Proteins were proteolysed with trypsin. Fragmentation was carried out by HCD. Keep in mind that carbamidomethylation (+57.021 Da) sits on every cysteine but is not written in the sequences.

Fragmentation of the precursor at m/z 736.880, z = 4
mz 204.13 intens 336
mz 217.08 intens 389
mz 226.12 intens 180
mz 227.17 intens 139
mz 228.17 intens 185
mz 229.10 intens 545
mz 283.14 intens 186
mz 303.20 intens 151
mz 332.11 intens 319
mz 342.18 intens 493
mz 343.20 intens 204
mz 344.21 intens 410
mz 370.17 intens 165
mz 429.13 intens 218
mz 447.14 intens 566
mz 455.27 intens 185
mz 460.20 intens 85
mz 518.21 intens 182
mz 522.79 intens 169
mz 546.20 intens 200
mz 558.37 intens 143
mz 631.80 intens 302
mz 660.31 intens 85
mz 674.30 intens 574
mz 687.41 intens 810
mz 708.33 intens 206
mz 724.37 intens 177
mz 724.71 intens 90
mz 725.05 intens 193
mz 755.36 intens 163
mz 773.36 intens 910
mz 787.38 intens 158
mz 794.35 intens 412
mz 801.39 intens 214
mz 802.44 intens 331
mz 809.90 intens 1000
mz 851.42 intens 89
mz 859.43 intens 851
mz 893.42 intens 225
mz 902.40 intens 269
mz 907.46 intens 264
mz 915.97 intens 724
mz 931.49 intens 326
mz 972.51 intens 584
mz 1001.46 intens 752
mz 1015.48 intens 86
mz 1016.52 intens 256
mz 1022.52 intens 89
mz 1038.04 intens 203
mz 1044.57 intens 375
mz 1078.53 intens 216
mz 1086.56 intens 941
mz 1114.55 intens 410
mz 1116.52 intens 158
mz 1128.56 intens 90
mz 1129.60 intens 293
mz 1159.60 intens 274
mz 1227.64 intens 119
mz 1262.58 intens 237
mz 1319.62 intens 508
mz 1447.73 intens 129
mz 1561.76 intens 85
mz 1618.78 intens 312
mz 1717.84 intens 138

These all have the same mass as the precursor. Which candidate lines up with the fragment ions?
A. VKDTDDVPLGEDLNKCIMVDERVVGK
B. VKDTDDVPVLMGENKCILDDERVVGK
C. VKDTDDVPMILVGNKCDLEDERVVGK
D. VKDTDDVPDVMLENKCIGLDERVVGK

Answer: C
A count of matched b and y ions gives 13 for A, 13 for B, 31 for C and 14 for D.

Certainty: fairly confident, 90%
Peak identities:
- y2, 204.13
- internal DT, 217.08
- internal IL, 227.17
- b2, 228.17
- internal PM, 229.10
- y3, 303.20
- internal DTD, 332.11
- internal PMI, 342.18
- b3, 343.20
- y6 2+, 344.21
- internal DTDD, 447.14
- internal PMIL, 455.27
- internal KDTD, 460.20
- y9 2+, 522.79
- y5, 558.37
- y11 2+, 660.31
- b6, 674.30
- y6, 687.41
- y12 2+, 724.37
- y19 3+, 724.71
- y19 3+ M+1, 725.05
- b7-H2O, 755.36
- b7, 773.36
- y14-NH3 2+, 801.39
- y7, 802.44
- y14 2+, 809.90
- y15 2+, 859.43
- y16-NH3 2+, 907.46
- y16 2+, 915.97
- y8, 931.49
- y17 2+, 972.51
- b9, 1001.46
- y18 2+, 1038.04
- y9, 1044.57
- y19 2+, 1086.56
- b10, 1114.55
- y10, 1159.60
- b11, 1227.64
- y11, 1319.62
- y12, 1447.73
- y13, 1561.76
- y14, 1618.78
- y15, 1717.84